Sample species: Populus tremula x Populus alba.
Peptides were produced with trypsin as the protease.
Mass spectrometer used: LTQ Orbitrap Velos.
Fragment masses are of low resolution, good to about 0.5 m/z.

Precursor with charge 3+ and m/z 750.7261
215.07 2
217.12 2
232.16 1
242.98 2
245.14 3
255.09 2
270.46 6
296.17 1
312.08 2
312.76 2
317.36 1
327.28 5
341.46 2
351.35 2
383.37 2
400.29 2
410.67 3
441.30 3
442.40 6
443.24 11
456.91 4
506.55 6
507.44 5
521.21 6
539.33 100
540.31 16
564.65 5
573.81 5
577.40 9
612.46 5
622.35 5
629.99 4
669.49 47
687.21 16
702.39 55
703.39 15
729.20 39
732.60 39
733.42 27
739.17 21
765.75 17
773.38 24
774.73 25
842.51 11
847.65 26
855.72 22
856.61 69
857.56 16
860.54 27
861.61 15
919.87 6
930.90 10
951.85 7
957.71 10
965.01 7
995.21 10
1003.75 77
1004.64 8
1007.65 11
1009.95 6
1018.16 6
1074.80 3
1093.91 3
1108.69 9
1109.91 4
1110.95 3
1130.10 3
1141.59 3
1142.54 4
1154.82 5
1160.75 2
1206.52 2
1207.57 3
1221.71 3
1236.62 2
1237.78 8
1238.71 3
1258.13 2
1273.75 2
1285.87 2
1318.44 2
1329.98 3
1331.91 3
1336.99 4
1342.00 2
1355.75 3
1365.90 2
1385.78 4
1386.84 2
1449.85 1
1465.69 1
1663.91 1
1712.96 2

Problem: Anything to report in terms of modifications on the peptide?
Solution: Yes. Reportable: oxidation on M7.

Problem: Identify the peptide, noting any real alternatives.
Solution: MIPTKPM(ox)VVETFSAYPPLGR
Probability correct: 90%
Other possibilities: M(ox)IPTKPMVVETFSAYPPLGR (5%)
Too few site-determining ions to place the modification firmly.

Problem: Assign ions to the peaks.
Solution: 539.33 -> y5; 1003.75 -> y18++; 856.61 -> b15++; 702.39 -> y6; 860.54 -> y8; 847.65 -> b15-H2O++; 774.73 -> b14++; 773.38 -> y7; 739.17 -> b13++; 765.75 -> b14-H2O++; 540.31 -> y5 isotope; 687.21 -> b12-H2O++ or b12-NH3++; 861.61 -> y8 isotope; 703.39 -> y6 isotope; 842.51 -> y8-H2O; 1007.65 -> y9; 443.24 -> b4; 1108.69 -> y10; 442.40 -> y4; 1009.95 -> b18++; 327.28 -> y3-H2O; 622.35 -> b11++; 1142.54 -> b10; 245.14 -> b2; 215.07 -> y2-NH3; 232.16 -> y2

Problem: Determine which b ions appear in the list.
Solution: b2, b4, b10, b11, b13, b14, b15 and b18.

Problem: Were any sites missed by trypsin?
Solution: No.